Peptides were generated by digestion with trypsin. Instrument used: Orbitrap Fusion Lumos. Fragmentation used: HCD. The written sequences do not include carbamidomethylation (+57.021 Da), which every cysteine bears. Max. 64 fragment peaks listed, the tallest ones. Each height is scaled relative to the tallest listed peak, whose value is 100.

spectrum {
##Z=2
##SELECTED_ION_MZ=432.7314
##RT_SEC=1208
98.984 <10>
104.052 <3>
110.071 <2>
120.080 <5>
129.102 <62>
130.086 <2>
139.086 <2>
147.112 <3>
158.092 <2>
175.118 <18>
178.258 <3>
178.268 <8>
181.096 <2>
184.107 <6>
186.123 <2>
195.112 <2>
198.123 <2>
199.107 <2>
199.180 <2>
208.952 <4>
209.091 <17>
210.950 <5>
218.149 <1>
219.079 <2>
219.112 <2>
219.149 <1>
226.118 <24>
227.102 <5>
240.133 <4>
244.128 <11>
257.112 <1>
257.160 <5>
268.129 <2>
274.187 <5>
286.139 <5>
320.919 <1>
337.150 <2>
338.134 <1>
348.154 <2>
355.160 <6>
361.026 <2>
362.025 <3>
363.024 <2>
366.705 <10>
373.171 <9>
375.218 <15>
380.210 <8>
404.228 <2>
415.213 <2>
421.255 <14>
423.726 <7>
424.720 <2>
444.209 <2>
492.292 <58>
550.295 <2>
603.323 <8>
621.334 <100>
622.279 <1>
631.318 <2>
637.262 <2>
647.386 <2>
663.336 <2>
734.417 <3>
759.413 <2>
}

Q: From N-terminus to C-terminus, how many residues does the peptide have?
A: Residues: 7.

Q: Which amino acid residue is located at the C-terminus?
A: R (arginine).

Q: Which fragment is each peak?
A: 120.080: imm F, 158.092: y1-NH3, 175.118: y1, 219.112: int. AF, 226.118: b2-H2O, 227.102: b2-NH3, 244.128: b2, 257.160: y2-NH3, 274.187: y2, 348.154: int. EAF, 355.160: b3-H2O, 366.705: y6-NH3^2, 373.171: b3, 375.218: y6^2, 404.228: y3-NH3, 421.255: y3, 423.726: parent-H2O^2, 444.209: b4, 492.292: y4, 603.323: y5-H2O, 621.334: y5

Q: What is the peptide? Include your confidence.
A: DKEAFVR
ID confidence: 0.99

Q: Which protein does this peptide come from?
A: Malic enzyme (ME3, A0A096MYA2, Papio anubis), residues 607 to 613.